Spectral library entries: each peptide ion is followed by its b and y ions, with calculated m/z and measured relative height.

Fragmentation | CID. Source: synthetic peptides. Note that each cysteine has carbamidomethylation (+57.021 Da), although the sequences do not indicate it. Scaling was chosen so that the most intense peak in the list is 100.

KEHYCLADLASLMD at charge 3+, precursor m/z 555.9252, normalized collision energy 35
Mz = 198.106, rel_int = 1, label = b3^2+ / Mz = 258.145, rel_int = 1, label = b2 / Mz = 265.085, rel_int = 12, label = y2 / Mz = 279.637, rel_int = 1, label = b4^2+ / Mz = 359.652, rel_int = 1, label = b5^2+
Mz = 378.169, rel_int = 2, label = y3 / Mz = 395.204, rel_int = 1, label = b3 / Mz = 416.195, rel_int = 1, label = b6^2+ / Mz = 451.713, rel_int = 1, label = b7^2+ / Mz = 465.201, rel_int = 3, label = y4
Mz = 509.227, rel_int = 1, label = b8^2+ / Mz = 536.238, rel_int = 2, label = y5 / Mz = 565.769, rel_int = 2, label = b9^2+ / Mz = 601.287, rel_int = 10, label = b10^2+ / Mz = 644.803, rel_int = 9, label = b11^2+
Mz = 649.323, rel_int = 1, label = y6 / Mz = 701.345, rel_int = 100, label = b12^2+ / Mz = 704.815, rel_int = 1, label = y12^2+ / Mz = 718.298, rel_int = 1, label = b5 / Mz = 764.349, rel_int = 1, label = y7
Mz = 766.865, rel_int = 99, label = b13^2+ / Mz = 769.337, rel_int = 1, label = y13^2+ / Mz = 831.382, rel_int = 10, label = b6 / Mz = 835.387, rel_int = 1, label = y8 / Mz = 902.419, rel_int = 1, label = b7
Mz = 948.471, rel_int = 1, label = y9 / Mz = 1017.446, rel_int = 1, label = b8 / Mz = 1108.501, rel_int = 1, label = y10 / Mz = 1130.530, rel_int = 1, label = b9 / Mz = 1271.565, rel_int = 1, label = y11
Mz = 1288.599, rel_int = 1, label = b11

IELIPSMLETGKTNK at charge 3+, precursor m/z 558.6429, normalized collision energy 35
Mz = 243.134, rel_int = 12, label = b2 / Mz = 261.156, rel_int = 1, label = y2 / Mz = 274.164, rel_int = 1, label = y5^2+ / Mz = 324.687, rel_int = 1, label = y6^2+ / Mz = 356.218, rel_int = 7, label = b3
Mz = 362.203, rel_int = 1, label = y3 / Mz = 389.209, rel_int = 1, label = y7^2+ / Mz = 469.302, rel_int = 4, label = b4 / Mz = 490.298, rel_int = 1, label = y4 / Mz = 511.271, rel_int = 1, label = y9^2+
Mz = 547.320, rel_int = 1, label = y5 / Mz = 554.787, rel_int = 1, label = y10^2+ / Mz = 566.355, rel_int = 1, label = b5 / Mz = 603.313, rel_int = 32, label = y11^2+ / Mz = 648.367, rel_int = 1, label = y6
Mz = 653.387, rel_int = 1, label = b6 / Mz = 659.855, rel_int = 8, label = y12^2+ / Mz = 707.387, rel_int = 1, label = b13^2+ / Mz = 716.397, rel_int = 100, label = y13^2+ / Mz = 764.408, rel_int = 1, label = b14^2+
Mz = 777.410, rel_int = 1, label = y7 / Mz = 780.919, rel_int = 8, label = y14^2+ / Mz = 784.427, rel_int = 1, label = b7 / Mz = 890.494, rel_int = 1, label = y8 / Mz = 897.511, rel_int = 1, label = b8
Mz = 1026.554, rel_int = 1, label = b9 / Mz = 1184.623, rel_int = 1, label = b11 / Mz = 1205.620, rel_int = 1, label = y11 / Mz = 1318.703, rel_int = 1, label = y12

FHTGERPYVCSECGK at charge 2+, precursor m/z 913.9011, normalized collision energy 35
Mz = 285.135, rel_int = 39, label = b2 / Mz = 364.165, rel_int = 47, label = y3 / Mz = 386.182, rel_int = 14, label = b3 / Mz = 413.204, rel_int = 1, label = b7^2+ / Mz = 420.173, rel_int = 1, label = y7^2+
Mz = 443.204, rel_int = 1, label = b4 / Mz = 493.208, rel_int = 10, label = y4 / Mz = 544.270, rel_int = 4, label = b9^2+ / Mz = 550.231, rel_int = 2, label = y9^2+ / Mz = 572.246, rel_int = 23, label = b5
Mz = 580.240, rel_int = 33, label = y5 / Mz = 628.282, rel_int = 4, label = y10^2+ / Mz = 667.801, rel_int = 2, label = b11^2+ / Mz = 721.314, rel_int = 8, label = y12^2+ / Mz = 728.347, rel_int = 63, label = b6
Mz = 732.322, rel_int = 21, label = b12^2+ / Mz = 740.270, rel_int = 60, label = y6 / Mz = 771.837, rel_int = 100, label = y13^2+ / Mz = 825.400, rel_int = 8, label = b7 / Mz = 839.339, rel_int = 34, label = y7
Mz = 840.367, rel_int = 81, label = y14^2+ / Mz = 840.848, rel_int = 81, label = b14^2+ / Mz = 988.464, rel_int = 18, label = b8 / Mz = 1002.402, rel_int = 4, label = y8 / Mz = 1087.532, rel_int = 87, label = b9
Mz = 1099.455, rel_int = 57, label = y9 / Mz = 1247.563, rel_int = 27, label = b10 / Mz = 1255.556, rel_int = 31, label = y10 / Mz = 1334.595, rel_int = 10, label = b11 / Mz = 1384.598, rel_int = 4, label = y11
Mz = 1441.620, rel_int = 29, label = y12 / Mz = 1463.637, rel_int = 56, label = b12 / Mz = 1542.667, rel_int = 41, label = y13 / Mz = 1623.668, rel_int = 7, label = b13 / Mz = 1680.689, rel_int = 4, label = b14